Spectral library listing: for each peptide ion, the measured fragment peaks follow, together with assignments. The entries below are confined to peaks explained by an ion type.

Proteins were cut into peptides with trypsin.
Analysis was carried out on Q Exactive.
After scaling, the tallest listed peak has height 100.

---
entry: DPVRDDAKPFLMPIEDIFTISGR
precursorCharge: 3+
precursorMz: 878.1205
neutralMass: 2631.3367
Mz: [183.150,200.140,211.144,217.134,245.129,302.150,358.213,455.214,533.307,555.293,583.284,680.373,698.311,769.349,793.458,897.443,908.485,1037.529,1141.565,1150.611,1226.655,1229.653,1247.665,1254.644,1357.699,1378.706,1385.696,1491.792,1638.854]
intensity: [5,2,2,13,14,3,8,3,3,2,6,8,6,6,14,9,11,20,6,10,6,3,100,5,2,21,6,5,2]
assignment: ["internal-PI-CO","internal-AK","internal-PI","internal-PF-CO","internal-PF","y3-NH3","internal-PFL","internal-PIED","y5","a5","b5","y6","b6","b7","y7","b8","y8","y9","b10","y10","a11","y11-H2O","y11","b11","a12","y12","b12","y13","y14"]
ID confidence: 0.99

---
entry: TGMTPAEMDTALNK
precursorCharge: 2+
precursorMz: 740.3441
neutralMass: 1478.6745
Mz: [104.053,129.102,131.081,141.102,147.112,159.076,169.097,171.112,189.068,199.107,201.086,205.100,215.084,233.094,244.129,261.155,270.143,272.105,290.116,298.139,373.152,374.238,391.163,399.185,401.199,429.178,445.274,544.207,546.324,645.250,661.347,670.277,688.289,792.391,921.434,992.471,1071.509,1072.497,1089.521,1190.573]
intensity: [100,21,6,13,9,26,19,2,4,4,2,9,8,22,3,24,6,10,38,22,12,10,15,2,3,8,10,15,16,3,8,2,3,12,18,19,3,4,85,3]
assignment: ["imm. M","y1-H2O","a2","internal-PA-CO","y1","b2","internal-PA","internal-TP-CO","internal-GM","internal-TP","internal-AE","internal-MT-CO","internal-MT-H2O","internal-MT","y2-NH3","y2","internal-TPA","b3-H2O","b3","internal-PAE","b4-H2O","y3","b4","internal-TPAE","internal-DTAL","internal-PAEM","y4","internal-PAEMD","y5","internal-PAEMDT","y6","b7-H2O","b7","y7","y8","y9","y10-H2O","y10-NH3","y10","y11"]
ID confidence: 0.99

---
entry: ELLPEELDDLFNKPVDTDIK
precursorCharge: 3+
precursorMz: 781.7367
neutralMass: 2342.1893
Mz: [197.129,199.108,201.124,215.139,225.124,227.103,229.119,243.134,260.197,312.156,340.188,344.145,356.145,469.229,476.273,528.231,584.259,591.298,641.318,699.284,702.874,769.407,787.420,881.448,915.516,937.461,994.499,1029.562,1176.626,1289.708,1404.740,1632.844,1890.935,1987.990]
intensity: [13,13,5,83,15,27,4,62,33,5,3,7,37,18,19,26,19,14,3,27,3,3,100,14,15,4,6,16,28,15,12,9,8,65]
assignment: ["internal-PV","internal-PE-CO","internal-LD-CO","a2","b2-H2O","internal-PE","internal-LD","b2","y2","internal-PVD","internal-LPE","internal-LDD","internal-PEE","internal-LPEE","y4","internal-PVDTD","internal-PEELD","y5","internal-PVDTDI","internal-PEELDD","y12++","y7-H2O","y7","y15++","y8","y16-NH3++","y17++","y9","y10","y11","y12","y14","y16","y17"]
ID confidence: 0.99

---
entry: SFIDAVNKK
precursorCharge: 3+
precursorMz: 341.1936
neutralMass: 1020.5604
Mz: [120.081,129.102,130.086,147.112,159.076,187.071,201.122,207.112,229.117,233.164,235.107,243.144,261.159,275.207,286.137,372.224,389.251,488.314,559.352,674.382]
intensity: [100,33,7,9,2,4,8,74,9,10,3,12,3,9,5,3,15,4,12,24]
assignment: ["imm. F","y1-H2O","y1-NH3","y1","internal-DA-CO","internal-DA","internal-ID-CO","a2","internal-ID","internal-FI-CO","b2","internal-NK","internal-FI","y2","internal-DAV","y3-NH3","y3","y4","y5","y6"]
ID confidence: 0.99

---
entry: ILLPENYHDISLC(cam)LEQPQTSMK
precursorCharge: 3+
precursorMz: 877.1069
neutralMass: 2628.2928
Mz: [199.181,201.124,226.119,227.103,227.176,273.135,301.130,341.146,365.185,466.234,545.241,641.268,673.336,691.346,756.295,801.390,802.378,819.399,948.446,1061.528,1095.534,1137.030,1145.527,1208.617,1221.566,1233.590,1334.636,1421.680,1534.763,1649.780,1786.833,1787.849]
intensity: [54,4,5,4,59,11,14,6,8,12,4,5,6,100,28,6,26,10,26,21,9,4,25,8,23,5,4,29,5,19,5,8]
assignment: ["a2","internal-IS","internal-QP","internal-PE","b2","internal-YH-CO","internal-YH","internal-PEN","y3","y4","internal-PQTSM","internal-PENYH","y6-H2O","y6","internal-PENYHD","y7-H2O","y7-NH3","y7","y8","y9","b9","y19-NH3++","y19++","b10","y10","b21-NH3++","y11","y12","y13","y14","y15","y15 iso1"]
ID confidence: 0.99